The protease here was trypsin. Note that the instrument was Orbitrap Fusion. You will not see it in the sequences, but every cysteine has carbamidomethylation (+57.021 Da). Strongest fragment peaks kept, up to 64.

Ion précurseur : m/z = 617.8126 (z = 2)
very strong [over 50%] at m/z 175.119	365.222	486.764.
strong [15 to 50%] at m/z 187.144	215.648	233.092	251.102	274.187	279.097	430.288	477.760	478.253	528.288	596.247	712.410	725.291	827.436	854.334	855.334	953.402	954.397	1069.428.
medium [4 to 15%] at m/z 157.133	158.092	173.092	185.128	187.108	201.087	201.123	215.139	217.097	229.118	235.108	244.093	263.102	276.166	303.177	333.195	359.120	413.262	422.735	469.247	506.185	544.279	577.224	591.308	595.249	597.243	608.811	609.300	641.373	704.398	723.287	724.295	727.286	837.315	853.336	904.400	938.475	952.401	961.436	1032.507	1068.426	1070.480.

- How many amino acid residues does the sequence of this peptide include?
  Peptide length = 10 residues.

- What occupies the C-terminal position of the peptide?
  R, arginine.

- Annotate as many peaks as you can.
  157.133 internal AI-CO, 158.092 y1-NH3, 175.119 y1, 185.128 internal AI, 201.123 internal ID-CO, 229.118 internal ID, 235.108 a2, 244.093 internal DQ, 263.102 b2, 274.187 y2, 359.120 internal DQD, 365.222 y6 2+, 413.262 y3-NH3, 422.735 y7 2+, 430.288 y3, 477.760 y8-H2O 2+, 478.253 y8-NH3 2+, 486.764 y8 2+, 506.185 b4, 528.288 y4-NH3, 544.279 y9 2+, 577.224 b5, 608.811 precursor-H2O 2+, 609.300 precursor-NH3 2+, 641.373 y5-NH3, 712.410 y6-NH3, 827.436 y7-NH3, 961.436 b8

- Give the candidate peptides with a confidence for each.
  1. FDQDAIDRVR: 0.99